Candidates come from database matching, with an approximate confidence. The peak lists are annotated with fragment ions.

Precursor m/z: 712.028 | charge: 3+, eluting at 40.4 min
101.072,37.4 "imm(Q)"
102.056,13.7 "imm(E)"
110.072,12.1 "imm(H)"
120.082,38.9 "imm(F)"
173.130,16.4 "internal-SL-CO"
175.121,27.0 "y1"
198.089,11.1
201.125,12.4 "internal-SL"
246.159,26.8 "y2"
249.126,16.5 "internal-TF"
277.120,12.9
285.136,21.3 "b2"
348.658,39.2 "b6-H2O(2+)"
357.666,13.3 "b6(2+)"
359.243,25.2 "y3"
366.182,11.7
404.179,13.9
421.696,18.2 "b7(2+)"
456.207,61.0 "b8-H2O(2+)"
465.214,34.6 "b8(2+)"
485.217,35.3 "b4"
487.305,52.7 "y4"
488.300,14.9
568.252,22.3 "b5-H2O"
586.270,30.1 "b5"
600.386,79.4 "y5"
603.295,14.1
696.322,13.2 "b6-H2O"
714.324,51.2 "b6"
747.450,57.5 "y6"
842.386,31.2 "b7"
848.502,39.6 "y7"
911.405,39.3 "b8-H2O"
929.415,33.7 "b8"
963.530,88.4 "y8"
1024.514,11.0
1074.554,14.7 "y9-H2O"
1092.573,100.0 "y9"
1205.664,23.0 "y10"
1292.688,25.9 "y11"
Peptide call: HFAETQQSLEDTFLQLAR (99%)
PTMs: none | Chemical formula: C94H144N26O31 | Theoretical neutral mass: 2133.0491 Da | Protein: ABC-2 type transport system ATP-binding protein (SAMN02745219_00204, A0A1M6AMH7) | Residues: 286-303 | Termini: one end was not made by the enzyme

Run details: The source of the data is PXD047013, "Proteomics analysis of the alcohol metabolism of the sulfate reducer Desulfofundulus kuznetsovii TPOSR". Material from Desulfofundulus sp. TPOSR was analysed. Conditions of this sample: strain: TPOSR (DSM 110707); genome: GCF_011393055.1; material: cells; treatment: methanol (20 mM) as electron donor; time: mid-exponential phase. Digestion protease: trypsin. Recorded with HCD fragmentation (instrument: Orbitrap Exploris 480).